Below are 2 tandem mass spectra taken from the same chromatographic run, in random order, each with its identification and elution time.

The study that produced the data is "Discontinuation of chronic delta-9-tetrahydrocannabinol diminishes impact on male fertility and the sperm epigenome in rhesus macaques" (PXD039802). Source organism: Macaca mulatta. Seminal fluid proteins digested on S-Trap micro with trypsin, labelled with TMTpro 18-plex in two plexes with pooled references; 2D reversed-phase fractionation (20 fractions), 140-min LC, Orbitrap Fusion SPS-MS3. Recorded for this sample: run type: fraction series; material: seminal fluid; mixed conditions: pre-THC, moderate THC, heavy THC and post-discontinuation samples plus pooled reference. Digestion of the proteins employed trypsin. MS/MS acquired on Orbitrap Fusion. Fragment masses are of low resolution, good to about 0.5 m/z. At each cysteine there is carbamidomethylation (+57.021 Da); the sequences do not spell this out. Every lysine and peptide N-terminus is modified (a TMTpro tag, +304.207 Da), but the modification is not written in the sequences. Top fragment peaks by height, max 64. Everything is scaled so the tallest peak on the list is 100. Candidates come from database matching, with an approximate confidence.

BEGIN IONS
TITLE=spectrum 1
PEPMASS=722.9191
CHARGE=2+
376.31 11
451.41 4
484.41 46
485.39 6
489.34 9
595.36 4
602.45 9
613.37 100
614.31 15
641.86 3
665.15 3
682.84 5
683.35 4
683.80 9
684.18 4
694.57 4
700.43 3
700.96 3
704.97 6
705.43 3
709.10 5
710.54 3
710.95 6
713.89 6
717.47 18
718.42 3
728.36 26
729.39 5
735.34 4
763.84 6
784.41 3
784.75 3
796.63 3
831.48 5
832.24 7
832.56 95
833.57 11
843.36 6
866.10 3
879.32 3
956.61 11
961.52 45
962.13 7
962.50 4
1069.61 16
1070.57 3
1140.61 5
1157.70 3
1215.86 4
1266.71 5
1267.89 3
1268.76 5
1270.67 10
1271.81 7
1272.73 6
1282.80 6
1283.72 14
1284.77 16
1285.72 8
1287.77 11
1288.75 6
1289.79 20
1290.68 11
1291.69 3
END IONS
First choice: AILDDEPVIR
Match probability: 0.99
Peak assignments: 484.41 y4; 613.37 y5; 728.36 y6; 843.36 y7; 956.61 y8; 1069.61 y9; 376.31 b1; 489.34 b2; 602.45 b3; 717.47 b4; 832.56 b5; 961.52 b6; 1157.70 b8; 1270.67 b9; 595.36 y5-H2O; 713.89 p-H2O++; 485.39 y4 isotope; 614.31 y5 isotope; 718.42 b4 isotope; 729.39 y6 isotope; 833.57 b5 isotope; 1070.57 y9 isotope; 1271.81 b9 isotope
tR = 74.1 min

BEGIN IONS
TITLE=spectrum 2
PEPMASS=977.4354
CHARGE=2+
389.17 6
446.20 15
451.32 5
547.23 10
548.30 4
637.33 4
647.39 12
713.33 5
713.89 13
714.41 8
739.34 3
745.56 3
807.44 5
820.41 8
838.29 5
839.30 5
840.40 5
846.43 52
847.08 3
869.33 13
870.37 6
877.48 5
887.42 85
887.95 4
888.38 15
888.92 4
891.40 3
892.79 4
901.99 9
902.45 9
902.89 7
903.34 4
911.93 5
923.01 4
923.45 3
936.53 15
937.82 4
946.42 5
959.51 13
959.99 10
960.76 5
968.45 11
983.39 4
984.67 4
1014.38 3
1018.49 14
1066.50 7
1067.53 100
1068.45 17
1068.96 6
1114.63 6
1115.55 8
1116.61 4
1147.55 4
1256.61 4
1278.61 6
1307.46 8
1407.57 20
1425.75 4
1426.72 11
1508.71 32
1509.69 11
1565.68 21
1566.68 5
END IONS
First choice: QDVCEMPNETGPCL
Match probability: 0.98
Peak assignments: 389.17 y3; 446.20 y4; 547.23 y5; 887.42 y8; 1018.49 y9; 1307.46 y11; 548.30 b2; 647.39 b3; 807.44 b4; 936.53 b5; 1067.53 b6; 1278.61 b8; 1407.57 b9; 1508.71 b10; 1565.68 b11; 869.33 y8-H2O; 968.45 p-H2O++; 1068.45 b6 isotope; 1509.69 b10 isotope; 1566.68 b11 isotope
tR = 78.3 min